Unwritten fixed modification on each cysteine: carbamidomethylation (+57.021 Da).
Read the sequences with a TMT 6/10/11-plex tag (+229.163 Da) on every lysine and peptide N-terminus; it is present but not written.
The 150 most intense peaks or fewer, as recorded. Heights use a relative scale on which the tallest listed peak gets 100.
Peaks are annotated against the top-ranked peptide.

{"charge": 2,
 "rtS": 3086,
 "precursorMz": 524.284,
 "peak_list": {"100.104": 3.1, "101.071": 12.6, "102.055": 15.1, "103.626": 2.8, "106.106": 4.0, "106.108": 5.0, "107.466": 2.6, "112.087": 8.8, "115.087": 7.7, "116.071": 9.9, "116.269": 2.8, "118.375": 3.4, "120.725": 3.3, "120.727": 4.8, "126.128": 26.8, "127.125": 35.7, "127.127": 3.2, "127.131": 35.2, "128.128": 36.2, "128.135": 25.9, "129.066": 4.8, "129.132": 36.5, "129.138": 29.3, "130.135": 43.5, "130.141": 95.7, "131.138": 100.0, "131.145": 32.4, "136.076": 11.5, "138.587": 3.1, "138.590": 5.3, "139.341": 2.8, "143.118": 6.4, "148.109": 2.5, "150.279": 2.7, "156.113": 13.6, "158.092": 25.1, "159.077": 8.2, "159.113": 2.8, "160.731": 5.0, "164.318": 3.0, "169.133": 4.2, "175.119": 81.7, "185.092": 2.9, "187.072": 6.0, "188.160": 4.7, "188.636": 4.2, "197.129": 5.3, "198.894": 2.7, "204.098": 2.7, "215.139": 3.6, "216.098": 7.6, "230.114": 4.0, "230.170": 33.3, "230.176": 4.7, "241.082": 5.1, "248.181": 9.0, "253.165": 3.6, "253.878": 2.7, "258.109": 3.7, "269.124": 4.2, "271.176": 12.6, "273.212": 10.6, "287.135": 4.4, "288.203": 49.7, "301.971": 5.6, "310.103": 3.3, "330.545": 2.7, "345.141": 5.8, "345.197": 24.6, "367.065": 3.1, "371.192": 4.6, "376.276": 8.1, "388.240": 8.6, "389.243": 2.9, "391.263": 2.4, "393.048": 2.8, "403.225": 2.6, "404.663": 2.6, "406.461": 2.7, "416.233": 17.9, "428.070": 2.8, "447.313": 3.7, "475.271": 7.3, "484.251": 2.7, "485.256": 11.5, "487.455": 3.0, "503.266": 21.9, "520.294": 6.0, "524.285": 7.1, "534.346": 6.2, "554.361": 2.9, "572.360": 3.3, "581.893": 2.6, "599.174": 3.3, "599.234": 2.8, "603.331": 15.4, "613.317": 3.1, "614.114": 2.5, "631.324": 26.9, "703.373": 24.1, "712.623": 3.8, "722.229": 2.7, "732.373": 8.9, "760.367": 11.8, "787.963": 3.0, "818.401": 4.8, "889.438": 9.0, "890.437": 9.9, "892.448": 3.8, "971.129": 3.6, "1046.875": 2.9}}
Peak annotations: 101.071 imm. Q, 102.055 imm. E, 112.087 imm. R-17, 126.128 reporter, 127.125 reporter, 127.127 reporter, 127.131 reporter, 128.128 reporter, 128.135 reporter, 129.132 reporter, 129.138 reporter, 130.135 reporter, 130.141 reporter, 131.138 reporter, 131.145 reporter, 158.092 y1-17, 159.077 internal AS, 175.119 y1, 216.098 internal SQ, 230.114 internal QE-28, 230.170 whole tag, 258.109 internal QE, 269.124 internal ASQ-18, 271.176 y2-17, 287.135 internal ASQ, 288.203 y2, 345.141 internal SQE, 345.197 b1, 371.192 internal QEI, 388.240 a2, 389.243 a2 M+1, 416.233 b2, 475.271 a3, 485.256 b3-18, 503.266 b3, 524.285 precursor^2+, 603.331 a4, 613.317 b4-18, 631.324 b4, 703.373 y6, 732.373 a5, 760.367 b5
Call: DASQEIR
Certainty: 99%
Runners-up: none close
Chemical formula: C40[13C]4H75N12[15N]O16
Theoretical neutral mass: 1046.5559 Da
Explained intensity: 76%
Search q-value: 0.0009

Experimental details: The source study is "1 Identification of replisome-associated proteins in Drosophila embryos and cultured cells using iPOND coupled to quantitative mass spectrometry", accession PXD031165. The sample originates from Drosophila melanogaster. Recorded for this sample: material: whole embryos; time: 3-5 h after egg laying (post-MZT); extract: iPOND streptavidin pull-down of EdU-labelled nascent chromatin; multiplexed conditions: EdU pulse and thymidine chase replicates. The sample was digested using trypsin. Note that fragmentation was by HCD.